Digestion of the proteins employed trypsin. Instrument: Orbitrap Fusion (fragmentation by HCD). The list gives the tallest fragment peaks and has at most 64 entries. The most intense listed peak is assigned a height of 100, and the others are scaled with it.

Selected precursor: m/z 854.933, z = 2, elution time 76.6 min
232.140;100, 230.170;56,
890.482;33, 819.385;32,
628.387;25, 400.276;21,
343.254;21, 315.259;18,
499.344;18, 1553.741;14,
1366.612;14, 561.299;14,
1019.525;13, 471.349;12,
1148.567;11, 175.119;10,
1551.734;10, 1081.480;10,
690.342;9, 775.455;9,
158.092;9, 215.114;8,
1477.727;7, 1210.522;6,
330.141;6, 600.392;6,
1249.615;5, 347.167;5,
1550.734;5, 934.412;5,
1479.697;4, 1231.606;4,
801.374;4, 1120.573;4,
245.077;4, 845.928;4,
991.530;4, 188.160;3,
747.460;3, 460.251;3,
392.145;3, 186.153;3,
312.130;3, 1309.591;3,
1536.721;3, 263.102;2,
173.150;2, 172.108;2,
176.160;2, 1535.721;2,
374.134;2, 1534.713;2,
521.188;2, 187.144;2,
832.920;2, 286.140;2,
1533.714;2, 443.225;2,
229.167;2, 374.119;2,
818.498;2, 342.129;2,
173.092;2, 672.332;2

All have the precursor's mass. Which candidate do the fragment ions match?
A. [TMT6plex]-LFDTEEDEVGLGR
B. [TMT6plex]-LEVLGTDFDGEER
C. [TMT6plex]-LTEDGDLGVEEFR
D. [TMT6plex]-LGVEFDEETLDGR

The answer is D, [TMT6plex]-LGVEFDEETLDGR. b and y ions with a match: 5 for A, 3 for B, 3 for C and 22 for D.

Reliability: 99%
Assignments: y_1-NH3+ 158.09, y_1+ 175.12, y_2-NH3+ 215.11, cleaved tag 230.17, y_2+ 232.14, internal DE 245.08, internal FD 263.10, internal GVE 286.14, a_1+ 315.26, y_3-NH3+ 330.14, b_1+ 343.25, y_3+ 347.17, internal DEE 374.12, internal EFD-H2O 374.13, internal EFD 392.15, b_2+ 400.28, y_4-NH3+ 443.23, y_4+ 460.25, a_3+ 471.35, b_3+ 499.34, internal EFDE 521.19, y_5+ 561.30, a_4+ 600.39, b_4+ 628.39, y_6-H2O+ 672.33, y_6+ 690.34, a_5+ 747.46, b_5+ 775.46, y_7-H2O+ 801.37, y_7+ 819.39, parent-H2O++ 845.93, b_6+ 890.48, y_8+ 934.41, a_7+ 991.53, b_7+ 1019.53, y_9+ 1081.48, a_8+ 1120.57, b_8+ 1148.57, y_10+ 1210.52, b_9-H2O+ 1231.61, b_9+ 1249.62, y_11+ 1309.59, y_12+ 1366.61, b_11+ 1477.73